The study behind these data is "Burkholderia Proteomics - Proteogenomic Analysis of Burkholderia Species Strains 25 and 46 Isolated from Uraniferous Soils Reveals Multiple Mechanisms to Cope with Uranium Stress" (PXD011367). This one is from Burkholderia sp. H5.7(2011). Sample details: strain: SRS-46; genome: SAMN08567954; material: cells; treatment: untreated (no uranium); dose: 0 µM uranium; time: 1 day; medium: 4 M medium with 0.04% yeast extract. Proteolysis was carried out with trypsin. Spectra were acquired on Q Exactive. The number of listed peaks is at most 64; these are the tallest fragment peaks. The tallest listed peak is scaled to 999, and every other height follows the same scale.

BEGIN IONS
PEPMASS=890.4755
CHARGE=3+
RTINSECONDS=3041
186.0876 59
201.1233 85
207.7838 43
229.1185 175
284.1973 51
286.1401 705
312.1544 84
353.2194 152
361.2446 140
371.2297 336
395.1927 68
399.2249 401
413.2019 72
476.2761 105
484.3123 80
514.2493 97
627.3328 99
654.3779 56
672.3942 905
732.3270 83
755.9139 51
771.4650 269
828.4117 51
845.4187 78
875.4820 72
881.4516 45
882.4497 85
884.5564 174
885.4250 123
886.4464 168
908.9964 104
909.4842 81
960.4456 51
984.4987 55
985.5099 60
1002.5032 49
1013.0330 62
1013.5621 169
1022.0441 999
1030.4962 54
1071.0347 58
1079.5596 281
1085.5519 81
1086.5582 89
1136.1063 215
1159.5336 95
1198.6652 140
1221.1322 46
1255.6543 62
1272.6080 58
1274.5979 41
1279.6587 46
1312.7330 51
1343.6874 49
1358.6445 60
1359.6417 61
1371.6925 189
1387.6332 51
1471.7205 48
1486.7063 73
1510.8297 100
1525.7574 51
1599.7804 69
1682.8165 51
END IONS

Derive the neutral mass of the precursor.
Take the m/z, subtract 1.00728, multiply what remains by 3, and you get 2668.405 Da.

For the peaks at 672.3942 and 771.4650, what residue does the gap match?
The spacing comes out at 99.0708. That corresponds to valine (V), residue mass 99.0684.

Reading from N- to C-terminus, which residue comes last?
Lysine (K).

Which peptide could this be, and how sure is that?
LDGLLDPEGRYEIGQEIVPVDTLK (almost certain)

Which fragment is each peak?
186.09 (internal GQ) | 201.12 (a2) | 229.12 (b2) | 284.20 (internal GLL) | 286.14 (b3) | 312.15 (internal PVD) | 361.24 (y3) | 371.23 (a4) | 399.22 (b4) | 413.20 (internal PVDT) | 476.28 (y4) | 627.33 (b6) | 654.38 (y6-H2O) | 672.39 (y6) | 771.47 (y7) | 884.56 (y8) | 909.00 (y16++) | 1013.03 (y18-H2O++) | 1022.04 (y18++) | 1071.03 (y19-NH3++) | 1079.56 (y19++) | 1136.11 (y20++) | 1198.67 (y11) | 1221.13 (y22++) | 1358.64 (b12) | 1359.64 (b12 M+1) | 1471.72 (b13)

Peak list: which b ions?
b2, b3, b4, b6, b12 and b13.

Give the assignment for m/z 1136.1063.
At m/z 1136.1063 the ion is y20++, which denotes the last 20 residues (LDPEGRYEIGQEIVPVDTLK), charge 2+.